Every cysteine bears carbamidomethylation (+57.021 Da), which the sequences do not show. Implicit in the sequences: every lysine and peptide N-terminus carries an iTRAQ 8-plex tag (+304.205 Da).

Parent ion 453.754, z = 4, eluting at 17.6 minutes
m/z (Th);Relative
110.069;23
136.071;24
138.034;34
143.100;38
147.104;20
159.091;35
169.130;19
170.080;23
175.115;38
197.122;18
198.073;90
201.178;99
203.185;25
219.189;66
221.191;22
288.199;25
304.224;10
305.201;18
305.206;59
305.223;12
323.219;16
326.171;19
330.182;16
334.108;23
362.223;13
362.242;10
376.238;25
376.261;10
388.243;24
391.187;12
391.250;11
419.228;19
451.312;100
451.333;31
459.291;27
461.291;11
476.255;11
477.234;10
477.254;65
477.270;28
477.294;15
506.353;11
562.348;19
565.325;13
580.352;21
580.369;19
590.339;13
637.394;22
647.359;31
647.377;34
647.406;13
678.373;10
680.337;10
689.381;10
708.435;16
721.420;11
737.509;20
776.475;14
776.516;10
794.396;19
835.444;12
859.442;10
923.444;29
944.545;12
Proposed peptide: GDLGM(+15.99)EIPVEK
Reliability: 99%
Next best: none found
Formula: C65[13C]14H134N18[15N]2O25S; Monoisotopic mass: 1810.9960 Da; Intensity explained: 20%; Bond coverage: 8 of 10; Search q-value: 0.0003; Neutral mass: 1810.987 Da; Residues whose order the peaks leave open: G1-D2, P8-V9
Peak labels:
451.31,y1 +K
580.37,y2 +E
776.48,y4 +PV
477.25,b2 +GD
590.34,b3 +L
647.36,b4 +G
794.40,b5 +M(+15.99)
923.44,b6 +E
859.44,b6-CH4SO
562.35,a3

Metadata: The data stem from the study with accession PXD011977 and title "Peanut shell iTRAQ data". Organism of origin: Arachis hypogaea. Sample conditions: run type: fraction series; material: shell; extract: high-pH reversed-phase peptide fraction; itraq channels: mixed treatment conditions. Proteolytic enzyme: trypsin. Spectrometer: TripleTOF 5600.